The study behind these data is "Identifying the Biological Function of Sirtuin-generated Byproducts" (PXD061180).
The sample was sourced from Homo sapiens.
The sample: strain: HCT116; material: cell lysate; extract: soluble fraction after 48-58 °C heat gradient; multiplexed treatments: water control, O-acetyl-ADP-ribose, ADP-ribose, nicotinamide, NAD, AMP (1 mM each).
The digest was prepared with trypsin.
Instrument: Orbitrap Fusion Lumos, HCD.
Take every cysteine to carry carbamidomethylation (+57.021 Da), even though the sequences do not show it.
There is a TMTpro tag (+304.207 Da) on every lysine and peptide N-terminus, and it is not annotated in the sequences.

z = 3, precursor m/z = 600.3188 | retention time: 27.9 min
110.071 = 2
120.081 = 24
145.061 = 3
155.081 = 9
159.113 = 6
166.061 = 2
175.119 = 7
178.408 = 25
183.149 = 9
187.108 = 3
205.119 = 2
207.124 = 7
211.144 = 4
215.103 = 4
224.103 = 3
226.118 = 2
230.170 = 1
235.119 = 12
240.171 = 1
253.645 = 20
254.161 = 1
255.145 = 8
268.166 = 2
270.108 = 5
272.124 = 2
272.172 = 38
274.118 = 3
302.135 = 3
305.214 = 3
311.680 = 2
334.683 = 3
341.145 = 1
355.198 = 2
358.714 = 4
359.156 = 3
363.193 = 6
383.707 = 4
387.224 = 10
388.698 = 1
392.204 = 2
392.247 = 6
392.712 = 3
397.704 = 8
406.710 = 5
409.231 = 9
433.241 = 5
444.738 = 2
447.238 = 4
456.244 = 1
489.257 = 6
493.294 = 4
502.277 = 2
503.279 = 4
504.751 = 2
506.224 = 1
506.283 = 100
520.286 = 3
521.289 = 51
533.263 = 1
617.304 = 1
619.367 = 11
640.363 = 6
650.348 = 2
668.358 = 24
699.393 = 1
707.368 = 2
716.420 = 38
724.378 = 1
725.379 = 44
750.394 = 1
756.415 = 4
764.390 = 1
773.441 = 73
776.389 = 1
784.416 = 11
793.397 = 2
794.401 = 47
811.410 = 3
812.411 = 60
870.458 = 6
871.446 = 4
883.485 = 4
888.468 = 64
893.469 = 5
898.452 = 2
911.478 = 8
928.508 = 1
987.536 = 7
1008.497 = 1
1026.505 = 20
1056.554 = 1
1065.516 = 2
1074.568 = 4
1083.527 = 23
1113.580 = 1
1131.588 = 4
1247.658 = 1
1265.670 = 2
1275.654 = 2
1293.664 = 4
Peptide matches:
- SEFGSVDGPLPHPR, near certain
Error: +0.6 ppm
Backbone bonds with an ion: 13 of 13
Protein match: Transport and Golgi organization protein 1 homolog (MIA3, Q5JRA6)
Residues: 1702-1715
Taxon: Homo sapiens
Annotated peaks: [(175.12, "y1"), (272.17, "y2"), (409.23, "y3"), (205.12, "y3 2+"), (506.28, "y4"), (253.65, "y4 2+"), (619.37, "y5"), (716.42, "y6"), (358.71, "y6 2+"), (773.44, "y7"), (387.22, "y7 2+"), (888.47, "y8"), (444.74, "y8 2+"), (987.54, "y9"), (1074.57, "y10"), (1131.59, "y11"), (392.25, "b1"), (521.29, "b2"), (668.36, "b3"), (725.38, "b4"), (812.41, "b5"), (911.48, "b6"), (1026.51, "b7"), (1083.53, "b8"), (1293.66, "b10"), (764.39, "b12 2+"), (254.16, "y2-H2O"), (255.15, "y2-NH3"), (392.20, "y3-NH3"), (489.26, "y4-NH3"), (699.39, "y6-NH3"), (756.42, "y7-NH3"), (870.46, "y8-H2O"), (871.45, "y8-NH3"), (1056.55, "y10-H2O"), (1113.58, "y11-H2O"), (503.28, "b2-H2O"), (650.35, "b3-H2O"), (707.37, "b4-H2O"), (794.40, "b5-H2O"), (893.47, "b6-H2O"), (1008.50, "b7-H2O"), (1065.52, "b8-H2O"), (1275.65, "b10-H2O"), (493.29, "a2"), (640.36, "a3"), (784.42, "a5"), (883.49, "a6"), (1265.67, "a10"), (145.06, "internal GS"), (155.08, "internal GP"), (159.11, "internal SV-CO"), (183.15, "internal PL-CO"), (187.11, "internal SV"), (207.12, "internal PH-CO"), (211.14, "internal PL"), (215.10, "internal VD"), (235.12, "internal PH"), (268.17, "internal GPL"), (270.11, "internal DGP"), (272.12, "internal VDG"), (302.14, "internal SVD"), (359.16, "internal GSVD"), (110.07, "immonium H"), (120.08, "immonium F"), (305.21, "whole tag")]